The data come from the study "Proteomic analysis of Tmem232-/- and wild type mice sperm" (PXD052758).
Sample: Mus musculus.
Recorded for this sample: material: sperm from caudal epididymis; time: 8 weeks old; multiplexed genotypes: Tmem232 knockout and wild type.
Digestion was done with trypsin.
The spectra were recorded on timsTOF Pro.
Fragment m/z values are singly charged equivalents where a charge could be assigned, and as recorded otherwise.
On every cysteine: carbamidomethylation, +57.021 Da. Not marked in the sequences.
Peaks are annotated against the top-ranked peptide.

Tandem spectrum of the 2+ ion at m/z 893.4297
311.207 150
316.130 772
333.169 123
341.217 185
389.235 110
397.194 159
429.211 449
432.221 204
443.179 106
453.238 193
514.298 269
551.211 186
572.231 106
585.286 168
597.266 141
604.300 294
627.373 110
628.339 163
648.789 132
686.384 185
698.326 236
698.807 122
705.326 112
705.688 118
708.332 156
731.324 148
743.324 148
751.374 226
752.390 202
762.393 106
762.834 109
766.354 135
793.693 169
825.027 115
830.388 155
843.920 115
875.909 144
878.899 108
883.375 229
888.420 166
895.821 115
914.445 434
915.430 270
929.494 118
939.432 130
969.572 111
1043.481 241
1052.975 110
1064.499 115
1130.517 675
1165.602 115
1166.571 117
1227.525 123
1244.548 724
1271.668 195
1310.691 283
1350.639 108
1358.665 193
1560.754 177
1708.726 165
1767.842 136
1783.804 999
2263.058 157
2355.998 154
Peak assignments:
b2+ 316.13
internal-IIN 341.22
b3+ 429.21
y3+ 432.22
y5+ 604.30
y6+ 751.37
y7+ 914.45
y8+ 1043.48
y9+ 1130.52
y10-NH3+ 1227.53
y10+ 1244.55
Matches:
* WEIINSEYFTAEQR - 0.99
Modifications: none | Matched intensity: 33% | Species: Mus musculus | Specificity: one end was not made by the enzyme | Residues whose order the peaks leave open: W1-E2, T10-A11, E12-R14